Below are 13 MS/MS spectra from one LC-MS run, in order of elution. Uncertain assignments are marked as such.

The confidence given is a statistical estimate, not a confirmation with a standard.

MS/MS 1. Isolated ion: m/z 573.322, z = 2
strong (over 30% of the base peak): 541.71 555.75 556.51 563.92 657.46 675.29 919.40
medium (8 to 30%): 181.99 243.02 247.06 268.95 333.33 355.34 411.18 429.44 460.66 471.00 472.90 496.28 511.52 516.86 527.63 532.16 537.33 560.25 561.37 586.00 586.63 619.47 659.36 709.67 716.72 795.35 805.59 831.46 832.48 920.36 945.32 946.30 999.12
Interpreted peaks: y3 333.33, y10++ 516.86, b5 560.25, p-H2O++ 563.92, y6 586.63, y7 657.46, b8-H2O 795.35, y9 919.40, y9 isotope 920.36
First choice: LIDM(ox)APGVVSK
Assignment confidence: weak, 40%
Competing matches: none close

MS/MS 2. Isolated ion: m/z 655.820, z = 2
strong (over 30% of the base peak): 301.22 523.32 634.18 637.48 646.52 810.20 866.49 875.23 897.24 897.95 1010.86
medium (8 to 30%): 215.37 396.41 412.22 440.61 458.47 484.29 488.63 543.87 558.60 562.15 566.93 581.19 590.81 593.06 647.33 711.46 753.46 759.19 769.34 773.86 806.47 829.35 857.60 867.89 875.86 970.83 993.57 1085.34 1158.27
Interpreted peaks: b3 301.22, b4-H2O 396.41, b5-NH3 484.29, p-H2O++ 646.52, y7 753.46, y8 810.20, y9 897.24, y10-NH3 993.57, y10 1010.86
First choice: NGELSGTSGLGYR
Assignment confidence: weak, 55%
Competing matches: none close

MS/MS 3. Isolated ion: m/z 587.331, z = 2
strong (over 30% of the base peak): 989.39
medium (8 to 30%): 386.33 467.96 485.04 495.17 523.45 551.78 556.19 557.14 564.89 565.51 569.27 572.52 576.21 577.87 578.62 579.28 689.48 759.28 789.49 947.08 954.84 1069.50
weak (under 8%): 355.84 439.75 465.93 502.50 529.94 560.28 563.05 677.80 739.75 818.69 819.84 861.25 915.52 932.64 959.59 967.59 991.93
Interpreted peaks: b5-NH3 467.96, b5 485.04, y9++ 495.17, y10++ 551.78, y5 576.21, y6 689.48, y8-NH3 915.52, y9 989.39
First choice: ALGNEINTTIK
Assignment confidence: strong, 95%
Competing matches: none close
Explained intensity: 38%
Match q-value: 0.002
Protein: Type I-C CRISPR-associated protein Cas8c/Csd1 (cas8c, A0A5D0WXA7)
Protein positions: 494-504

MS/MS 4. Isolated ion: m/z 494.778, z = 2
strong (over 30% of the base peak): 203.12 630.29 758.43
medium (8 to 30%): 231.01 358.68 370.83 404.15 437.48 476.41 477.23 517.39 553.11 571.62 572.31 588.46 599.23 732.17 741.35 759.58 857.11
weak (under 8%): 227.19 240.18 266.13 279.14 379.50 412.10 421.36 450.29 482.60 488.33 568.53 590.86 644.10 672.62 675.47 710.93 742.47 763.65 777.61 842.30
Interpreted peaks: a2 203.12, b2 231.01, y7-H2O++ 370.83, y4 404.15, y5 517.39, y6 630.29, y7-NH3 741.35, y7-NH3 isotope 742.47, y7 758.43, y7 isotope 759.58, b8 842.30
First choice: MVQILAGEK
Assignment confidence: strong, 95%
Competing matches: none close
Explained intensity: 53%
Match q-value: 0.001
Protein: Twitching motility protein PilT (CLNEO_07560, A0A136WGG6)
Protein positions: 1-9

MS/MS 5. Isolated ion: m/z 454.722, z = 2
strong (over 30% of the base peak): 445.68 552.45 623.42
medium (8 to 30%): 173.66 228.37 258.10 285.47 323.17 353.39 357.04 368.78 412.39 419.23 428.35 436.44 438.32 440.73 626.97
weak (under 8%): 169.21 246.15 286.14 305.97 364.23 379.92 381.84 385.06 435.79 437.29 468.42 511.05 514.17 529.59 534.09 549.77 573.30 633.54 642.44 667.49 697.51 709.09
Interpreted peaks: a3 or y2-H2O 258.10, b3 286.14, b4 357.04, y6++ 368.78, p-H2O++ 445.68, b5-H2O 468.42, y4 552.45, y5 623.42, b6 633.54
First choice: DGLAEFEK
Assignment confidence: moderate, 75%
Competing matches: none close

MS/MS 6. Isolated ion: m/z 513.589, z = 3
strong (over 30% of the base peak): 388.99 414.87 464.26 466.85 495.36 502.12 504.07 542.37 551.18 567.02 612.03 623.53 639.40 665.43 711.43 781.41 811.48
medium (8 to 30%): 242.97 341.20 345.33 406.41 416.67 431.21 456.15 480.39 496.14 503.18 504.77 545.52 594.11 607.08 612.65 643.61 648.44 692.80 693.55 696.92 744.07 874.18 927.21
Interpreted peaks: y7++ 414.87, b5 456.15, y8++ 464.26, y4 480.39, y9-H2O++ 504.77, y10++ 542.37, y5 551.18, y11++ 607.08, b13++ 623.53, y6 665.43, b14++ or y13-H2O++ 696.92, b8 711.43
First choice: AGVVEGVVYNAEGM(ox)K
Assignment confidence: very strong, 98%
Competing matches: none close
Explained intensity: 37%
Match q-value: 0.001
Protein: Large ribosomal subunit protein uL10 (rplJ, A0A136WBR7)
Protein positions: 109-123

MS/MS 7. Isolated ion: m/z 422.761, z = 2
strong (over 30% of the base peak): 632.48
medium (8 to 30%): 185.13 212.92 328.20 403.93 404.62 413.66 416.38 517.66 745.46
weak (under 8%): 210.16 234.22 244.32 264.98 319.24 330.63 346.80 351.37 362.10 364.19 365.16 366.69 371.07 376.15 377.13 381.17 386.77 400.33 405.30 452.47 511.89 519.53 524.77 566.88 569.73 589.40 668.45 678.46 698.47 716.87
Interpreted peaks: a2 185.13, b2 212.92, y2 234.22, b3 328.20, p-H2O++ 413.66, y5 517.66, y6 632.48, b7 698.47, y7 745.46
First choice: VLDGILSK
Assignment confidence: strong, 90%
Competing matches: none close
Explained intensity: 60%
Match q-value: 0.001
Protein: Putative NAD(P)H-dependent FMN-containing oxidoreductase YwqN (ywqN, A0A136WHD0)
Protein positions: 23-30

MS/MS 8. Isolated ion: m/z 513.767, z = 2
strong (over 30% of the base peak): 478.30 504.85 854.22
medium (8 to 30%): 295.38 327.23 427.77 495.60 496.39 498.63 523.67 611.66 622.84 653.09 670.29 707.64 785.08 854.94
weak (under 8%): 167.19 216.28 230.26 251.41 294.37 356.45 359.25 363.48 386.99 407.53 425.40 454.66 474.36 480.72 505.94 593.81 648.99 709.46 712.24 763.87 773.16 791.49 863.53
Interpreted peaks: y7++ 427.77, y4 478.30, p-H2O++ 504.85, y6 707.64, b7-H2O 791.49, y7 854.22, b8-NH3 863.53
First choice: ATFNDFIAK
Assignment confidence: moderate, 75%
Competing matches: none close

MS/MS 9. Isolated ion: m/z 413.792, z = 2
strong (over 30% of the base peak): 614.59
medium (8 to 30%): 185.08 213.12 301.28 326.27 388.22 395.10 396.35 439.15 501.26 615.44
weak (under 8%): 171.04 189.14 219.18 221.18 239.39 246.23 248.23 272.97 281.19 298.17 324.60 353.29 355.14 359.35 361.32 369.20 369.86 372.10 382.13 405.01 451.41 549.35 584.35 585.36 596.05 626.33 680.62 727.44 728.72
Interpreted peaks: a2 185.08, b2 213.12, a3 298.17, b3 326.27, y3 388.22, b4 439.15, y4 501.26, y5 614.59, y5 isotope 615.44, b6 680.62, y6 727.44
First choice: VLLLIQK
Assignment confidence: strong, 90%
Competing matches: none close
Explained intensity: 62%
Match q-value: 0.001
Protein: Anti-sigma factor antagonist (btrV, A0A1F2PGQ3)
Protein positions: 60-66

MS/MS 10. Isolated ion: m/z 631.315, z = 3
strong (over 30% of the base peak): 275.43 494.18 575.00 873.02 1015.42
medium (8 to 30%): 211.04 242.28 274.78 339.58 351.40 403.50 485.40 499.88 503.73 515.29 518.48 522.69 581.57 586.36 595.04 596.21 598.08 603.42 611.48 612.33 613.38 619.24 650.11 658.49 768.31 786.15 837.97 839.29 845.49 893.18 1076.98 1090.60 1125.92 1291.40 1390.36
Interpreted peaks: y3 275.43, y4 403.50, y5-NH3 485.40, y9++ 503.73, b6 658.49, b15++ 837.97, b16++ 873.02, b9 1015.42
First choice: TLEEGQEVEFEVVQGAK
Assignment confidence: strong, 95%
Competing matches: none close
Explained intensity: 30%
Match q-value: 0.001
Protein: Cold shock protein CspA (cspA_1, A0A136WFE2)
Protein positions: 40-56

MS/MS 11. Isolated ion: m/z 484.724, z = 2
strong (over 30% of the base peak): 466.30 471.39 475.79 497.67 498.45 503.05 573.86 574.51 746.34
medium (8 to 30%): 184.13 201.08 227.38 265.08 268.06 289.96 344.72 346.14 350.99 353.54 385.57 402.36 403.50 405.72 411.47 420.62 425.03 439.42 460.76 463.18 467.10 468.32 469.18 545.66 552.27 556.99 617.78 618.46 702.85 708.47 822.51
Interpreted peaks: no assignments
First choice: no confident match

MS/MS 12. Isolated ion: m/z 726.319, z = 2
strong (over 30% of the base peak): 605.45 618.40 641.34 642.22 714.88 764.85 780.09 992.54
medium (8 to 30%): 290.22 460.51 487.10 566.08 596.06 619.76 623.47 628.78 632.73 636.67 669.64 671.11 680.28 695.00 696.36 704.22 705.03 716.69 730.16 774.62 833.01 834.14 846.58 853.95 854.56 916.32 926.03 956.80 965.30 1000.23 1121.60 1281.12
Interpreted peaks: b4 460.51, y10++ 641.34, b6 704.22, y8 992.54, y9 1121.60
First choice: GIC(cam)EPFEDWNGK
Assignment confidence: strong, 85%
Competing matches: none close
Explained intensity: 24%
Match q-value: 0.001

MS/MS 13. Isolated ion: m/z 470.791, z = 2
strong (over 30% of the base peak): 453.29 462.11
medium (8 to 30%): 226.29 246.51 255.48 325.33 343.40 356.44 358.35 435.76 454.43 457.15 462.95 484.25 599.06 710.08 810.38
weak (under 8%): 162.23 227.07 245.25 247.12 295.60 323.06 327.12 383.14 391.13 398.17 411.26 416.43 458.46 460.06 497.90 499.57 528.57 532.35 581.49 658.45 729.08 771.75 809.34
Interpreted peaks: y4 457.15, p-H2O++ 462.11, b5 484.25
First choice: IVSLAPEVL
Assignment confidence: moderate, 75%
Competing matches: none close

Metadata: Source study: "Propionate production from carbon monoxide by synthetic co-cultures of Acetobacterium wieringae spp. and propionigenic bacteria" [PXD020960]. The study covers Acetobacterium wieringae and Anaerotignum neopropionicum DSM 3847. The study asks how a synthetic co-culture of the carboxydotrophic acetogen Acetobacterium wieringae strain JM and the propionigenic Anaerotignum neopropionicum converts carbon monoxide into propionate. Co-cultures grown on CO with acetate were sampled for proteomics at the acetogenic phase (day 4) and at later propionigenic phases (days 11 and 15); gel lanes were cut into slices and measured separately. Sample conditions: strain: Acetobacterium wieringae strain JM + Anaerotignum neopropionicum DSM 3847; material: cell pellet; treatment: carbon monoxide with 20 mM acetate; medium: basal medium with 1 mM formate, 0.1 g/L yeast extract, 20 mM acetate, CO/N2/CO2 (50:30:20) headspace; time: day 15; extract: SDS lysate, in-gel trypsin digest; fraction: gel slice 4. enzyme=trypsin. Fragmentation: CID; instrument: LTQ Orbitrap. Low-resolution MS/MS; allow 0.5 m/z on fragment masses.